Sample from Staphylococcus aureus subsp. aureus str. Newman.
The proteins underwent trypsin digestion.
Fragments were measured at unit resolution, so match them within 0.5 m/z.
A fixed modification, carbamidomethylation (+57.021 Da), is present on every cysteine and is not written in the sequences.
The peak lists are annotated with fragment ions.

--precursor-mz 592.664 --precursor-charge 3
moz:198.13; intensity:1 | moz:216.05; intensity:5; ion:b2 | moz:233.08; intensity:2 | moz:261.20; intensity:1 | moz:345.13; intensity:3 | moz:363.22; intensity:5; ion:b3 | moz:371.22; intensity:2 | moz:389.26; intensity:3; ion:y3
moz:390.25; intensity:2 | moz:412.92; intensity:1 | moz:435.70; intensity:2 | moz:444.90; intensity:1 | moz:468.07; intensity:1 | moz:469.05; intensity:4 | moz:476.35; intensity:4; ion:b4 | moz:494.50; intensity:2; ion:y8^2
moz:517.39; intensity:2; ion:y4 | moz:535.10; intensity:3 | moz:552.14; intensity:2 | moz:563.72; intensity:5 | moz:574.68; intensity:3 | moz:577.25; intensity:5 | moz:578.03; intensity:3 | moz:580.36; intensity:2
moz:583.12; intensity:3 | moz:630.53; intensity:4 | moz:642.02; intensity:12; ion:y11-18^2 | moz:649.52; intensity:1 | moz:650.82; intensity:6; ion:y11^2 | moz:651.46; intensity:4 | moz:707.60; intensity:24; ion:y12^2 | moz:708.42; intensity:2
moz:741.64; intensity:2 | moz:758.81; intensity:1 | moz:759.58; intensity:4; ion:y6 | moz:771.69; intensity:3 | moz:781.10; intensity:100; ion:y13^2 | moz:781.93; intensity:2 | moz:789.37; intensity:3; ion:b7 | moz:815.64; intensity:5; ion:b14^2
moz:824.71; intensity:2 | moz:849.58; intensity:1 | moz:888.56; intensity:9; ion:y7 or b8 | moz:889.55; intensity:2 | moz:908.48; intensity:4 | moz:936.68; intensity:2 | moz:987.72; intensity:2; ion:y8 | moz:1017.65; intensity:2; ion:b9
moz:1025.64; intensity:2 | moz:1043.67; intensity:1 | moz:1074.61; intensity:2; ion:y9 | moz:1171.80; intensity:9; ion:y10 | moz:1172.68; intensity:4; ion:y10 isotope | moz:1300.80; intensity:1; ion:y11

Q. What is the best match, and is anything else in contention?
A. SKFIEPSVEEIKLEK
Probability correct: 0.99
Other candidates: none